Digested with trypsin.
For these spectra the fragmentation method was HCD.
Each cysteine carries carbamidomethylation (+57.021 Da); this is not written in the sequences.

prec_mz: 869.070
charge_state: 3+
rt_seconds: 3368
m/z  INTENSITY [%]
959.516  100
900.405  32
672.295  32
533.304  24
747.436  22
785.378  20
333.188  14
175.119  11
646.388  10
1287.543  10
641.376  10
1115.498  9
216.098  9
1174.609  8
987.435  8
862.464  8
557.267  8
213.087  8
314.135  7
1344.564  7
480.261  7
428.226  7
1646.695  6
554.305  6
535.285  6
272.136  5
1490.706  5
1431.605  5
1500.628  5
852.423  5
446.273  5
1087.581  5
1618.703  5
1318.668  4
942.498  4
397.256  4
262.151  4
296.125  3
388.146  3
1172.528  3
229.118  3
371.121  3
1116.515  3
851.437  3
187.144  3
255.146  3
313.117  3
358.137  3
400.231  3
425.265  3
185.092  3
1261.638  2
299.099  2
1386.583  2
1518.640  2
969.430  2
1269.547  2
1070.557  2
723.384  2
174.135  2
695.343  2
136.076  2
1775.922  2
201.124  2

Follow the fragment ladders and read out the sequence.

The 3+ precursor ion, m/z 869.070, has neutral mass 2604.188 Da.

In the y series, reading runs from the C-terminus and begins at water plus a proton (19.018):
y1 175.119: +156.101 = R
y2 262.151: +87.032 = S
y3 333.188: +71.037 = A
y4 446.273: +113.085 = L/I
y5 533.304: +87.031 = S
y6 646.388: +113.084 = L/I
y7 747.436: +101.048 = T
y8 862.464: +115.028 = D
y9 959.516: +97.052 = P
y10 1087.581: +128.065 = Q
y11 1174.609: +87.028 = S
y12 1261.638: +87.029 = S
y13 1318.668: +57.030 = G
y15 1490.706: +172.038 = tentatively D + G, order unknown
From the final y ion to the full peptide (MH+): 1114.49 = a stretch that the mass alone does not identify

The b series is read from the N-terminus and starts from a proton (1.007):
b2 272.136: +271.129 = tentatively D + R, order unknown
b(n) 428.226: +156.090 = tentatively R, or G + V, order unknown
b(n) 557.267: +129.041 = E
b(n) 672.295: +115.028 = D
b(n) 785.378: +113.083 = L/I
b(n) 900.405: +115.027 = D
b(n) 987.435: +87.030 = S
b(n) 1115.498: +128.063 = Q
b(n) 1172.528: +57.030 = G
b(n) 1287.543: +115.015 = D
b(n) 1344.564: +57.021 = G
b(n) 1431.605: +87.041 = S
b(n) 1518.640: +87.035 = S
b(n) 1646.695: +128.055 = Q

Putting the steps together: (271.129 Da)(156.090 Da)EDLDSQGDGSSQPDTLSLASR. This is not a full sequence. Each L may be isoleucine.

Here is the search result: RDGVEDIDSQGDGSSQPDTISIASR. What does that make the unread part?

RD accounts for the 271.129 gap (calc. 271.128).
GV accounts for the 156.090 gap (calc. 156.090).
Calculated mass 2604.190 Da; observed 2604.188 Da.

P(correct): 0.99
Identified fragments: y1 = 175.12 | PD-CO internal = 185.09 | IS internal = 201.12 | PD internal = 213.09 | SQ internal = 216.10 | VE internal = 229.12 | y2 = 262.15 | b2 = 272.14 | PDT-H2O internal = 296.13 | PDT internal = 314.14 | y3 = 333.19 | QGDG internal = 358.14 | DSQG internal = 388.15 | a4 = 400.23 | b4 = 428.23 | y4 = 446.27 | y9 2+ = 480.26 | y5 = 533.30 | y10-H2O 2+ = 535.29 | b5 = 557.27 | y6 = 646.39 | b6 = 672.30 | y7 = 747.44 | b7 = 785.38 | y8 = 862.46 | b8 = 900.41 | y9-NH3 = 942.50 | y9 = 959.52 | b9-H2O = 969.43 | b9 = 987.44 | y10-NH3 = 1070.56 | y10 = 1087.58 | b10 = 1115.50 | b11 = 1172.53 | y11 = 1174.61 | y12 = 1261.64 | b12 = 1287.54 | y13 = 1318.67 | b13 = 1344.56 | b14 = 1431.61 | y15 = 1490.71 | b15-H2O = 1500.63 | b15 = 1518.64 | a16 = 1618.70 | b16 = 1646.70